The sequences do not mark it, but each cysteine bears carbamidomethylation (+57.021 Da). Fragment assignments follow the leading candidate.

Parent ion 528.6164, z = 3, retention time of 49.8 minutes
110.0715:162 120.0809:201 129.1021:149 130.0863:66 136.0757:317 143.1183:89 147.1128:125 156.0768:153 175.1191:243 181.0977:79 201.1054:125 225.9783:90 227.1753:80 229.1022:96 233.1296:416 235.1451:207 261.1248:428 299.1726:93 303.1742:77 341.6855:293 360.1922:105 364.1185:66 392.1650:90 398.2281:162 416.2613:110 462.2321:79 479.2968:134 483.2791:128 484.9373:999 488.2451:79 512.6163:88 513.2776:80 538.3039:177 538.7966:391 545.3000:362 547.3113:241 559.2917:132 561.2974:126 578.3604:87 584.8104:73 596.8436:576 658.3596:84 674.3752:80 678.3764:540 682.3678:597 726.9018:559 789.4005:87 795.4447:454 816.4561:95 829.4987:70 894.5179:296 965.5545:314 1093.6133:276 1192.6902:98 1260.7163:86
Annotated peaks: 110.0715: imm(H), 136.0757: imm(Y), 175.1191: y1, 201.1054: a2, 229.1022: b2, 233.1296: int PY-CO, 261.1248: int PY, 299.1726: int VQA, 303.1742: y2, 341.6855: y5^2+, 360.1922: int PYV, 392.1650: b3, 398.2281: y6^2+, 416.2613: y3, 462.2321: int YVQA, 483.2791: y8^2+, 484.9373: y12^3+, 538.3039: y9-H2O^2+, 538.7966: y9-NH3^2+, 545.3000: y4, 547.3113: y9^2+, 559.2917: int PYVQA, 596.8436: y10^2+, 658.3596: int PYVQAV, 678.3764: y11^2+, 682.3678: y5, 726.9018: y12^2+, 789.4005: b7, 795.4447: y6, 894.5179: y7, 965.5545: y8, 1093.6133: y9, 1192.6902: y10
Assignment: MPYVQAVIHEIQR
Assignment confidence: 99%
Modifications: none; Calculated mass: 1582.8290 Da; Mass error: -1.0 ppm; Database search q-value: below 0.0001; Neutral mass: 1582.827 Da; Order taken from the database: none

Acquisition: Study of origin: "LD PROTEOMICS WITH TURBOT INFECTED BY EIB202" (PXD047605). The sample under study is from Scophthalmus maximus. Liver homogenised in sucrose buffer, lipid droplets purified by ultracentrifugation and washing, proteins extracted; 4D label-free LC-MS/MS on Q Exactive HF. Sample details: material: liver lipid droplets; time: 48 hours post-injection; treatment: PBS injection (control). Proteins were proteolysed with trypsin. The mass spectrometer used was Q Exactive HF, with HCD as the fragmentation method.